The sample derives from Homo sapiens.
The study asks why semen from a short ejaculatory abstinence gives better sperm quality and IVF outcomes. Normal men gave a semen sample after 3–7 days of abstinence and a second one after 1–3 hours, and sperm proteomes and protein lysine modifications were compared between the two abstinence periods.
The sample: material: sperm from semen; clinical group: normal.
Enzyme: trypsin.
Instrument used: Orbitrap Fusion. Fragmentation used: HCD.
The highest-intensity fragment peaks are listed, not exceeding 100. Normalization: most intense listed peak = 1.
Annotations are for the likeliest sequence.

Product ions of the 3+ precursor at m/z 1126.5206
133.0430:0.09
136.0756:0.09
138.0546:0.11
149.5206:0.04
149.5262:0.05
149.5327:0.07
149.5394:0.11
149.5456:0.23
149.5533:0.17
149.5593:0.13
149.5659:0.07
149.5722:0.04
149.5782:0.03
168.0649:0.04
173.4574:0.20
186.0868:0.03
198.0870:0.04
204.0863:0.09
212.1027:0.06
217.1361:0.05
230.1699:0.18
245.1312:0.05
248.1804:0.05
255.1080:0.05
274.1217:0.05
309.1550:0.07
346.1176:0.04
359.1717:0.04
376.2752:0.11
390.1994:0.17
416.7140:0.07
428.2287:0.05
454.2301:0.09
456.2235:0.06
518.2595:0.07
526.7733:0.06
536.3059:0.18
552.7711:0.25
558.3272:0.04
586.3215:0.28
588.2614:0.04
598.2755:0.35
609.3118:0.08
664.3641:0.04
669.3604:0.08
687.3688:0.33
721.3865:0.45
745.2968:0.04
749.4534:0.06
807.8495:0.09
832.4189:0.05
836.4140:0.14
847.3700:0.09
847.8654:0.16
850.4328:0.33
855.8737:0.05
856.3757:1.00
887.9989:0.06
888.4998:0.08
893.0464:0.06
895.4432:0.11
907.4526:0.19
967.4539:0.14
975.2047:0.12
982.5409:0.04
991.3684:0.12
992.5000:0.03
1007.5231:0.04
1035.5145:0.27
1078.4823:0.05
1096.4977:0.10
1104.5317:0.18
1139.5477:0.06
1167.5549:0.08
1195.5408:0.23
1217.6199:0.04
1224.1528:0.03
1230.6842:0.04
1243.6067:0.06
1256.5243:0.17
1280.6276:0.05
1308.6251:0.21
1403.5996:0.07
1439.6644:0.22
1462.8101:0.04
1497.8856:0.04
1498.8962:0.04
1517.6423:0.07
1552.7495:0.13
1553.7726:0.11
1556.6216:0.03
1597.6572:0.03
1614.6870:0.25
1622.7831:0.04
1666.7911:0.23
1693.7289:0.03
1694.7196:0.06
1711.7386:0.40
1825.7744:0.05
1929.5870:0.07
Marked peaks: 376.2752: y1, 536.3059: y2, 664.3641: y3, 721.3865: y4, 836.4140: y5, 967.4539: y6, 1096.4977: y7, 1256.5243: y8, 1403.5996: y9, 1517.6423: y10, 1614.6870: y11, 807.8495: y11^2, 1711.7386: y12, 856.3757: y12^2, 1825.7744: y13, 390.1994: b1, 586.3215: b3, 687.3688: b4, 850.4328: b5, 907.4526: b6, 1035.5145: b7, 1195.5408: b8, 1308.6251: b9, 1439.6644: b10, 1552.7495: b11, 1666.7911: b12, 1078.4823: y7-H2O, 1597.6572: y11-NH3, 1693.7289: y12-H2O, 1694.7196: y12-NH3, 847.3700: y12-H2O^2, 847.8654: y12-NH3^2, 669.3604: b4-H2O, 832.4189: b5-H2O, 558.3272: a3, 1007.5231: a7, 1167.5549: a8, 1280.6276: a9, 186.0868: internal GQ, 212.1027: internal NP, 217.1361: internal LM-CO, 245.1312: internal LM, 274.1217: internal C[+57.0215]L, 309.1550: internal NPP, 346.1176: internal GQC[+57.0215], 359.1717: internal MLN, 456.2235: internal MLNP, 518.2595: internal PVTYG, 745.2968: internal PPNFC[+57.0215]E, 133.0430: imm C(cam), 136.0756: imm Y, 230.1699: intact tag
Peptide call: [+229.1629]-C[+57.0215]PVTYGQC[+57.0215]LMLNPPNFC[+57.0215]EMDGQC[+57.0215]K[+229.1629] [99%]
Mass error: +4.5 ppm | Cleavages seen: 22 of 23 | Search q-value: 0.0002 | Protein match: Antileukoproteinase (SLPI, P03973) | Organism: Homo sapiens | Order not shown by the fragments: P2-V3